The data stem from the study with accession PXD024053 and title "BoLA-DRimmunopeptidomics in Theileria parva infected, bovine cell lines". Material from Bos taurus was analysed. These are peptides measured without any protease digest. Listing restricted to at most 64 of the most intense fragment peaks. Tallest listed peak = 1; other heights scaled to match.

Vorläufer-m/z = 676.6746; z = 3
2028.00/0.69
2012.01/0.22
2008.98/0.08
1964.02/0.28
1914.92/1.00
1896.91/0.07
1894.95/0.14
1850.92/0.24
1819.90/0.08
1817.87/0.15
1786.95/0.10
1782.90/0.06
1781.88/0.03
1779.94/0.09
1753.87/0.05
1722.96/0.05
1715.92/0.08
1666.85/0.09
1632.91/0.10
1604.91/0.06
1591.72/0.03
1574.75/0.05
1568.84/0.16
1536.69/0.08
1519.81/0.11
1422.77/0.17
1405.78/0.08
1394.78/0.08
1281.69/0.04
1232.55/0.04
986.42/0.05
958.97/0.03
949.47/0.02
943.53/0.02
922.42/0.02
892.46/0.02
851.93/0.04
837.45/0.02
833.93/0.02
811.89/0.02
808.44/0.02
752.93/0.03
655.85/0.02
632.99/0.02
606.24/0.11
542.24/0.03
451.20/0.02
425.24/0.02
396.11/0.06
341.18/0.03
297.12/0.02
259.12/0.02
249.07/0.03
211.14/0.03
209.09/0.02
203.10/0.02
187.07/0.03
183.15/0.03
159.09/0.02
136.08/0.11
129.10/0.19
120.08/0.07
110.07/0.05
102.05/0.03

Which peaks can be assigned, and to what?
Imm-H (110.07), Imm-F (120.08), a2 (183.15), b2 (211.14), y2 (249.07), internal PDK (341.18), y3 (396.11), y5-CH4SO (542.24), y5 (606.24), b14-NH3²⁺ (808.44), y14²⁺ (851.93), y8-CH4SO (922.42), b8 (943.53), y8 (986.42), y10 (1232.55), a12 (1394.78), b12 (1422.77), b13 (1519.81), y13 (1574.75), a14 (1604.91), b14 (1632.91), y15-CH4SO (1753.87), b15 (1779.94), y15 (1817.87), y16-CH4SO (1850.92), b16 (1894.95), y16-H2O (1896.91), y16 (1914.92), parent (2028.00)

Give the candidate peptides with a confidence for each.
LPDKTLQFVKDHPLM[Oxidation]DD
Certainty: almost certain, 99%
Could also be: none

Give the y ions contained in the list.
y2, y3, y5, y8, y10, y13, y14, y15 and y16.

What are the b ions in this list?
b2, b8, b12, b13, b14, b15 and b16.

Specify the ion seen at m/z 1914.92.
m/z: 1914.92 | Ion: y16 | Description: the last 16 residues (PDKTLQFVKDHPLMDD), charge 1+

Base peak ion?
The m/z 1914.92 peak is y16, meaning the last 16 residues (PDKTLQFVKDHPLMDD), charge 1+.